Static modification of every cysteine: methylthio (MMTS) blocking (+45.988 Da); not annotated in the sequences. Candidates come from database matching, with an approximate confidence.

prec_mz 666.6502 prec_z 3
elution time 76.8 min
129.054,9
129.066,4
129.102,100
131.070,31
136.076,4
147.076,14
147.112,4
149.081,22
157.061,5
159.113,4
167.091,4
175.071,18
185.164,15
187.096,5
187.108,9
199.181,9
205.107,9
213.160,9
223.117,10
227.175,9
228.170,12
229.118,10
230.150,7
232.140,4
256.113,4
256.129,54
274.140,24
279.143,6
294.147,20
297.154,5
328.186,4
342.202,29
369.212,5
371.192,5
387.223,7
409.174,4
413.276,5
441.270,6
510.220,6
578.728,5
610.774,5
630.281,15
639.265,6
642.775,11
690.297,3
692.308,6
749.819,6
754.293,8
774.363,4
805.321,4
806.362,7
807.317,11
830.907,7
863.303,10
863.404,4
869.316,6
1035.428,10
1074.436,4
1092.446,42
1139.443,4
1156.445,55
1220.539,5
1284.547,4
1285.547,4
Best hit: SSVLLDVKPW(+3.99)DDETDM(+15.99)K
Estimated probability: 90%
Modifications: oxidation to kynurenine on W10 and oxidation on M16 | Elemental formula: C85H136N20O33S | Calculated mass: 1996.9299 Da | Precursor error: -0.6 ppm | Organism: Marchantia polymorpha | Observed mass: 1996.929 Da
Peak annotations:
* 129.102 = y1-H2O
* 147.076 = a2
* 147.112 = y1
* 157.061 = b2-H2O
* 175.071 = b2
* 230.150 = y2-CH4SO
* 256.129 = b3-H2O
* 274.140 = b3
* 294.147 = y2
* 328.186 = int LDV
* 342.202 = int LLD
* 369.212 = b4-H2O
* 387.223 = b4
* 409.174 = y3
* 413.276 = int SVLL
* 441.270 = int VLLD
* 510.220 = y4
* 578.728 = y9++
* 610.774 = y10-CH4SO++
* 639.265 = y5
* 642.775 = y10++
* 690.297 = y6-CH4SO
* 692.308 = y11++
* 749.819 = y12++
* 754.293 = y6
* 774.363 = y13-CH4SO++
* 805.321 = y7-CH4SO
* 806.362 = y13++
* 869.316 = y7
* 1092.446 = y9-CH4SO
* 1156.445 = y9
* 1220.539 = y10-CH4SO
* 1284.547 = y10
* 1285.547 = y10 isotope

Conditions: Material from Marchantia polymorpha was analysed. Proteins were subjected to digestion with trypsin. Acquired on Orbitrap Exploris 480 with HCD.